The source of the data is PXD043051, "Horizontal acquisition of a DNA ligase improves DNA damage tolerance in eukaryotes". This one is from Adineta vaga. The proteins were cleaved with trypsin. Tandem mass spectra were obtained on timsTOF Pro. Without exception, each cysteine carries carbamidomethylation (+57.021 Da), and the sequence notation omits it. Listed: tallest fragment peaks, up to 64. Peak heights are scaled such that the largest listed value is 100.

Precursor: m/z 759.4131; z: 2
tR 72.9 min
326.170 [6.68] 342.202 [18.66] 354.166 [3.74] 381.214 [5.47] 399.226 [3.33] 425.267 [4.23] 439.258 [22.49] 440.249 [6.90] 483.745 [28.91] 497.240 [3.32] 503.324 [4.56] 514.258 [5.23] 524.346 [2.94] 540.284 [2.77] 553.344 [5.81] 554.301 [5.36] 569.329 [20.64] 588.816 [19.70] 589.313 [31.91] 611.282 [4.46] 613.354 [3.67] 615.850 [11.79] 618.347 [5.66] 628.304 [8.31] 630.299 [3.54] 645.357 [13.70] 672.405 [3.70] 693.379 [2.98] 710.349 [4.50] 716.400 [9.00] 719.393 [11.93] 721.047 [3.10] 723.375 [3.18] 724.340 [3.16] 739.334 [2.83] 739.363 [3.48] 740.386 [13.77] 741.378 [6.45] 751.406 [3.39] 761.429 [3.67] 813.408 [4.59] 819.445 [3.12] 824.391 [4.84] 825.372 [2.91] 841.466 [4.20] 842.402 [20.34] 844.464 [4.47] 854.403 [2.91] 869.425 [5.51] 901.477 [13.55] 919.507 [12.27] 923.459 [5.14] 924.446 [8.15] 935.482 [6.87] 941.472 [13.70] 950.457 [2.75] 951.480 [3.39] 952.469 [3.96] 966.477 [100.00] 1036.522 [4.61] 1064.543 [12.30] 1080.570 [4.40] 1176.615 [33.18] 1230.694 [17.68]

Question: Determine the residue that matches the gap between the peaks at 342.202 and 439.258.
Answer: Between the peaks lies a gap of 97.056, matching proline (P), for which the residue mass is 97.053.

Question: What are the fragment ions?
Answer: 425.267: y3 +LHR, 554.301: y4 +E, 740.386: y5 +W, 869.425: y6 +E, 966.477: y7 +P, 483.745: y7²⁺, 540.284: y8²⁺ +I, 1176.615: y9 +P, 588.816: y9²⁺, 645.357: y10²⁺ +I, 342.202: b3 +LDI, 439.258: b4 +P, 326.170: int DIP

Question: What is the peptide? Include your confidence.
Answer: LDIPIPEWELHR 99%
Probably co-isolated: EVLLYGQFPPIDK (2+, m/z 759.91): 569.329: y5, 618.347: b5, 716.400: y6, 901.477: y8, 1064.543: y9